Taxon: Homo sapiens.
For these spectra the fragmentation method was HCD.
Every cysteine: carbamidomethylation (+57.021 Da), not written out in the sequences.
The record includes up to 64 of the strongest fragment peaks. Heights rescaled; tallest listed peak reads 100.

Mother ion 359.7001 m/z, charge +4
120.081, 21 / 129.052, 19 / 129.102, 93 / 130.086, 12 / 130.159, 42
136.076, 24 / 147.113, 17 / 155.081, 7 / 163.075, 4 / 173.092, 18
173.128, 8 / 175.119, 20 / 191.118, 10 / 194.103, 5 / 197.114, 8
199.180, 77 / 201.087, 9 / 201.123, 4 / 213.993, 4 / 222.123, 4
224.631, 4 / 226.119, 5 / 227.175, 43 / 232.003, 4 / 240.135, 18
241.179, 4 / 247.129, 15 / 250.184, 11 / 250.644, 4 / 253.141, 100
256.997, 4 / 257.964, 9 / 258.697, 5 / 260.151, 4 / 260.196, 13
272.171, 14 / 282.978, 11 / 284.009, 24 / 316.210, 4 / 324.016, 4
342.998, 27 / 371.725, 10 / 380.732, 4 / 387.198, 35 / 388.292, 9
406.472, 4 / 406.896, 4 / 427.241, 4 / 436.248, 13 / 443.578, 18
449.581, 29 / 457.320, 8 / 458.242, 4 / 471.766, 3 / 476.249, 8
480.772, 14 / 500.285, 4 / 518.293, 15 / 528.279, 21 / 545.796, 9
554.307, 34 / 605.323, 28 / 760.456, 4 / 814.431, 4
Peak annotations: 147.113 (y1) | 260.196 (y2) | 388.292 (y3) | 258.697 (y4^2+) | 316.210 (y5^2+) | 760.456 (y6) | 380.732 (y6^2+) | 480.772 (y8^2+) | 554.307 (y9^2+) | 201.087 (b2) | 476.249 (b4) | 129.102 (y1-H2O) | 130.086 (y1-NH3) | 250.184 (y4-NH3^2+) | 371.725 (y6-H2O^2+) | 436.248 (y7-H2O^2+) | 471.766 (y8-H2O^2+) | 545.796 (y9-NH3^2+) | 458.242 (b4-H2O) | 173.092 (a2) | 120.081 (imm(F))
Rank 1: AEKFAEEDKKLK
Posterior probability: 99%
Other possibilities: none in contention
Modifications: none
Formula: C64H106N16O21